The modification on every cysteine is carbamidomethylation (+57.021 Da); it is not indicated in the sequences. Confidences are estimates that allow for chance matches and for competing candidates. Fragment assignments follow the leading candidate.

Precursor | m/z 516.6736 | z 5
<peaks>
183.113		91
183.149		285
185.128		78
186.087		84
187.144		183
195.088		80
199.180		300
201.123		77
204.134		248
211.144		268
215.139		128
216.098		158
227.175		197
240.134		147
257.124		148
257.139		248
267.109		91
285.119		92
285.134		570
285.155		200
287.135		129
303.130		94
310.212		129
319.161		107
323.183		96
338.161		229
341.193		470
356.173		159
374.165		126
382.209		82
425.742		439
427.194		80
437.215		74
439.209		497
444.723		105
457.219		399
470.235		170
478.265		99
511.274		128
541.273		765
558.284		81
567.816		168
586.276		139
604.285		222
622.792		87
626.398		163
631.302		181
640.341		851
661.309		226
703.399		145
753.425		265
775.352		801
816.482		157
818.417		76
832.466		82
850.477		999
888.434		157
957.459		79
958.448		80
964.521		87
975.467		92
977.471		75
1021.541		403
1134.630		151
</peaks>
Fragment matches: 204.134 y2; 341.193 y3; 470.235 y4; 541.273 y5; 640.341 y6; 753.425 y7; 850.477 y8; 425.742 y8 2+; 964.521 y9; 1021.541 y10; 511.274 y10 2+; 1134.630 y11; 567.816 y11 2+; 285.134 b2; 356.173 b3; 457.219 b4; 604.285 b5; 661.309 b6; 775.352 b7; 888.434 b8; 444.723 b8 2+; 975.467 b9; 631.302 b12 2+; 323.183 y3-H2O; 832.466 y8-H2O; 338.161 b3-H2O; 439.209 b4-H2O; 586.276 b5-H2O; 957.459 b9-H2O; 958.448 b9-NH3; 622.792 b12-NH3 2+; 257.139 a2; 183.113 int. LS-H2O; 183.149 int. PL-CO; 185.128 int. AI; 186.087 int. NA; 195.088 int. HG; 199.180 int. IL-CO; 201.123 int. LS; 211.144 int. PL; 216.098 int. TN; 227.175 int. IL; 257.124 int. NAA; 267.109 int. EH; 285.119 int. STN-H2O; 285.155 int. GNL; 287.135 int. TNA; 303.130 int. STN; 310.212 int. PLV; 374.165 int. STNA; 382.209 int. LGNP; 437.215 int. VAEH
Plausible peptides:
#1 HFATFGNLSTNAAILGNPLVAEHGK, probability 99%
PTMs: none
Monoisotopic mass: 2578.3292 Da
Precursor error: +0.9 ppm
Bonds covered: 19 of 24
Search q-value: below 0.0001
Observed mass: 2578.332 Da
Order not shown by the fragments: H1-F2, T10-A12, A13-I14, G24-K25

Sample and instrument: The material is from Dicentrarchus labrax. Recorded for this sample: material: liver; time: 85 days of feeding. The proteins had been digested by trypsin. Data were collected on Q Exactive.